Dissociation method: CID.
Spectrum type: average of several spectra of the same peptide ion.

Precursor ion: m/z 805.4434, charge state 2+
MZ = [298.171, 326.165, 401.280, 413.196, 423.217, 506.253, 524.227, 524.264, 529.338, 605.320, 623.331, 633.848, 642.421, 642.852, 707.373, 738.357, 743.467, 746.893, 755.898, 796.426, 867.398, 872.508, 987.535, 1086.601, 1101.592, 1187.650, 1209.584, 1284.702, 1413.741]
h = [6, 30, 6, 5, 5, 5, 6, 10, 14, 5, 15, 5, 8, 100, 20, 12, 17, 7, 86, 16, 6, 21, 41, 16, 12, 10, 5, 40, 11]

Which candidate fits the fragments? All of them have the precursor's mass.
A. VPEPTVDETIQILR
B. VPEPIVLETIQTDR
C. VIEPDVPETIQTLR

A, i.e. VPEPTVDETIQILR.

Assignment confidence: 0.99
Peak identities:
298.171	a3
326.165	b3
401.280	y3
413.196	PTVD internal
423.217	b4
506.253	b5-H2O
524.264	b5
529.338	y4
605.320	b6-H2O
623.331	b6
633.848	y11-H2O(2+)
642.421	y5
642.852	y11(2+)
707.373	y12(2+)
738.357	b7
743.467	y6
746.893	y13-H2O(2+)
755.898	y13(2+)
796.426	parent-H2O(2+)
867.398	b8
872.508	y7
987.535	y8
1086.601	y9
1187.650	y10
1209.584	b11
1284.702	y11
1413.741	y12